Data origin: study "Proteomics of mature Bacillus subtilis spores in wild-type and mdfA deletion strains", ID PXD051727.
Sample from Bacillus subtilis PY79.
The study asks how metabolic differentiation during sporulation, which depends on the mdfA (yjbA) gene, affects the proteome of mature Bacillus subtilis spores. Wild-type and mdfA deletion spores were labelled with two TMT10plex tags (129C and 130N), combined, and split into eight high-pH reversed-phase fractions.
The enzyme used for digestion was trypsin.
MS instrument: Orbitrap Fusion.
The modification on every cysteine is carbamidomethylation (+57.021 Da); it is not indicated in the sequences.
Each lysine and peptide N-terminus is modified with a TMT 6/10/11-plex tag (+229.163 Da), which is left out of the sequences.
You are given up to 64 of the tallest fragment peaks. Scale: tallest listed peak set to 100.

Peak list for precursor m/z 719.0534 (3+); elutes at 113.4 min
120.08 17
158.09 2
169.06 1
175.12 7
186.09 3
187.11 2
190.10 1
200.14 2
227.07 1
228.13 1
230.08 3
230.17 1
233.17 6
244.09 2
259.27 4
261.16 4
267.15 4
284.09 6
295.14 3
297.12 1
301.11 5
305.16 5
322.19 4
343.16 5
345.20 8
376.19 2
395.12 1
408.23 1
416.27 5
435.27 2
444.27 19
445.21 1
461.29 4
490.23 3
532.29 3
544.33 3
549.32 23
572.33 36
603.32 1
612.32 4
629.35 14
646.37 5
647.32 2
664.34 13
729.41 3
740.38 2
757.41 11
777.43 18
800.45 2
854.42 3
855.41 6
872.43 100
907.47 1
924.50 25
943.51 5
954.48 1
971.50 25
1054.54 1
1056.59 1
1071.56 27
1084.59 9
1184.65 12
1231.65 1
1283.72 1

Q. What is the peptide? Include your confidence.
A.
1. DVQGQDVLFFIDNIFR | 99%

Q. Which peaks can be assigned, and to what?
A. imm. F 120.08; y1-NH3 158.09; y1 175.12; internal QG 186.09; internal VQ-CO 200.14; internal VQ 228.13; internal DN 230.08; whole tag 230.17; internal LF-CO 233.17; internal QD 244.09; internal LF 261.16; internal FF-CO 267.15; internal FF 295.14; internal GQD 301.11; y2-NH3 305.16; y2 322.19; internal QDV 343.16; b1 345.20; internal FID 376.19; internal LFF 408.23; a2 416.27; y3 435.27; b2 444.27; internal FIDN 490.23; y4-NH3 532.29; a3 544.33; y4 549.32; b3 572.33; b4-NH3 612.32; b4 629.35; y5-NH3 647.32; y5 664.34; a5 729.41; b5-NH3 740.38; b5 757.41; y6 777.43; b6-H2O 854.42; b6-NH3 855.41; b6 872.43; y7-NH3 907.47; y7 924.50; a7 943.51; b7-NH3 954.48; b7 971.50; y8-NH3 1054.54; a8 1056.59; y8 1071.56; b8 1084.59; y9 1184.65; b9 1231.65; y10 1283.72

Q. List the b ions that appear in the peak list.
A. b1, b2, b3, b4, b5, b6, b7, b8 and b9.